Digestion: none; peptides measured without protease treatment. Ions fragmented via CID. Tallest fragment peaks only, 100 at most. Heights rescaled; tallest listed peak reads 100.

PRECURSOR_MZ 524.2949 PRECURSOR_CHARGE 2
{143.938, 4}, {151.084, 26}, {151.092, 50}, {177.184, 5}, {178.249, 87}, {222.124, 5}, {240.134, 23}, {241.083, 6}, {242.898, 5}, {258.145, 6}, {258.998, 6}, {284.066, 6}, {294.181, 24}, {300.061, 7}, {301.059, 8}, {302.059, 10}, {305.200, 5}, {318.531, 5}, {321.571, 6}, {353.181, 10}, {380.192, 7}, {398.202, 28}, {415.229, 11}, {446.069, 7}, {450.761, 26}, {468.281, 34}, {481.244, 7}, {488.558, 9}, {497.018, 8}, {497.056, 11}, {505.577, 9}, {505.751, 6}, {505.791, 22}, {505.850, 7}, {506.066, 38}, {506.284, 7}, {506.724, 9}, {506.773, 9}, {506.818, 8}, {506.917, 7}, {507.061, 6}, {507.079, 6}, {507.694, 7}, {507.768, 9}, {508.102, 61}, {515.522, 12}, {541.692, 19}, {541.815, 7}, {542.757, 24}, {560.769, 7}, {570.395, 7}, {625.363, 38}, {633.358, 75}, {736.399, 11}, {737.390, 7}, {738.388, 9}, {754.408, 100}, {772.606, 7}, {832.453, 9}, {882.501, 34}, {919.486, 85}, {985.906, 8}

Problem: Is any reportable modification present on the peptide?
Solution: Negative.

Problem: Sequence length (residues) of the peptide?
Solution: 9 residues long.

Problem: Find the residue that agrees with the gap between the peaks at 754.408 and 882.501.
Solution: gap=128.093; residue=lysine (K); residue mass=128.095

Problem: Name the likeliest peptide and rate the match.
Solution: KSAQPIEKF, 0.99

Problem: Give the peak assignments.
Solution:
y2: 294.181
y5: 633.358
y7: 832.453
y8: 919.486
b4: 415.229
b6: 625.363
b7: 754.408
b8: 882.501
b4-NH3: 398.202
b7-H2O: 736.399
internal-PIEK: 468.281

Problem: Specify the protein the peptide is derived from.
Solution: Cyclin-dependent kinase 6 (CDK6, Q00534), residues 257 to 265.